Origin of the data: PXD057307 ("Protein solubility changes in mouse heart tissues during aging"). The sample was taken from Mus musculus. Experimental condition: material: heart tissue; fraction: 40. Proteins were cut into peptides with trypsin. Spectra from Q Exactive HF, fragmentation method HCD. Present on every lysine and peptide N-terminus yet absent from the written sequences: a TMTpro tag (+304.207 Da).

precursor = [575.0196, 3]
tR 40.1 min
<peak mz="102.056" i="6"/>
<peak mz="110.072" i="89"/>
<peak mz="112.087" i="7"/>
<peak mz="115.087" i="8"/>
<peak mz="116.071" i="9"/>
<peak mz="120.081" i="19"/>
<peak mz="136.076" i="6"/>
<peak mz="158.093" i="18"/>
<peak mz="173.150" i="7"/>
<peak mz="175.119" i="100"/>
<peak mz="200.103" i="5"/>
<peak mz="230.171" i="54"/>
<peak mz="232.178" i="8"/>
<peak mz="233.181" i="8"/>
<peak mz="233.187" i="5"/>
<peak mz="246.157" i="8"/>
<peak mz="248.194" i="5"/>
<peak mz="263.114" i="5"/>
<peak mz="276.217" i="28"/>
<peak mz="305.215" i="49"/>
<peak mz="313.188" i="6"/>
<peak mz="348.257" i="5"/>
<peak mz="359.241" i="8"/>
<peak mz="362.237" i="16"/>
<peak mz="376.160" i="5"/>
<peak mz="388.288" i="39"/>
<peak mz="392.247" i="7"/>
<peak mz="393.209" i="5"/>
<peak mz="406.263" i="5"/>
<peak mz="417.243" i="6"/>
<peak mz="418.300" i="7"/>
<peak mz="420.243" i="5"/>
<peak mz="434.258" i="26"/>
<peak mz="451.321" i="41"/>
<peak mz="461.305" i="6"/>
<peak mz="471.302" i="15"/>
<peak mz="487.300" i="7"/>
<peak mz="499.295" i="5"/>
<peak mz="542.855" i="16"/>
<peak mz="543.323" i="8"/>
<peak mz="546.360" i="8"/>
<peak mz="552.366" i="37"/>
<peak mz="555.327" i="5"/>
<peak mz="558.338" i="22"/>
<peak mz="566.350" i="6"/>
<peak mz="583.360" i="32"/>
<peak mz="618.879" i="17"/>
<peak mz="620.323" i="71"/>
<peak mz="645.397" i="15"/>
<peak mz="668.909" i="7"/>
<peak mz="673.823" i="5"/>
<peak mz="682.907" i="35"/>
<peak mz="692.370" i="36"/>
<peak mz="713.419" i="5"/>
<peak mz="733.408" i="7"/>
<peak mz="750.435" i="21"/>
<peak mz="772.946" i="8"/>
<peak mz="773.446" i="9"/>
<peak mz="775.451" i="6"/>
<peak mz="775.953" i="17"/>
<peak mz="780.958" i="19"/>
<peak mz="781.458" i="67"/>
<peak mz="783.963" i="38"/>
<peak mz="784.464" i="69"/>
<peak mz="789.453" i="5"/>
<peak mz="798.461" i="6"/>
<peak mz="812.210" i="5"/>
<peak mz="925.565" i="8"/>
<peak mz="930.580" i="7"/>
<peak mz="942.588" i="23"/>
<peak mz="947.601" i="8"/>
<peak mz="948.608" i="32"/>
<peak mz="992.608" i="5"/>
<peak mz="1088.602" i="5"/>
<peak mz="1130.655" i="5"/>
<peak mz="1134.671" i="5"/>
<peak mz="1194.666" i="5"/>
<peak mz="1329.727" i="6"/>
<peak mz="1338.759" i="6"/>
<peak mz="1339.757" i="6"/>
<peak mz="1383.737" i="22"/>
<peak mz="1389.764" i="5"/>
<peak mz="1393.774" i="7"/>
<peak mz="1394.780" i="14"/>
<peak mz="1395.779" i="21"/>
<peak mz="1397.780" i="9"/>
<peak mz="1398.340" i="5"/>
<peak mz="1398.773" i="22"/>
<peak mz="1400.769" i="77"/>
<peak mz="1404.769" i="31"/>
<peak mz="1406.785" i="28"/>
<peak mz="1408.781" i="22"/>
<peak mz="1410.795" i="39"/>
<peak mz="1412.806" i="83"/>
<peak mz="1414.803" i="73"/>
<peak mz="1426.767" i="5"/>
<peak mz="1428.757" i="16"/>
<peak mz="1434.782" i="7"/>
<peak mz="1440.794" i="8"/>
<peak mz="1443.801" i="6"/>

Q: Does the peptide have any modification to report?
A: No, none to report.

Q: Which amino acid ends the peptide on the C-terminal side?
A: That is arginine (R).

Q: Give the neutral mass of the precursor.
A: Subtract 1.00728 from the m/z and multiply the result by 3: 1722.037 Da.

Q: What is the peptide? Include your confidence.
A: EADLKAQLAR, confident

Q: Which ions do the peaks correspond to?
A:
175.119  y1
620.323  b3
305.215  whole tag
552.366  y7 2+
682.907  b7 2+
583.360  b5 2+
434.258  b1
558.338  y5
158.093  y1-NH3
618.879  b6 2+
645.397  y9 2+
359.241  y3
246.157  y2
112.087  immonium R-NH3
487.300  y4
733.408  b4
102.056  immonium E
313.188  internal AQL
406.263  a1

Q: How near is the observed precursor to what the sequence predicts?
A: m/z (calc) = 575.0168; error = +4.9 ppm.

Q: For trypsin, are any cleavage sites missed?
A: The sequence shows 1: after K5.

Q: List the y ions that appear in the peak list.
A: y1, y2, y3, y4, y5, y7 and y9.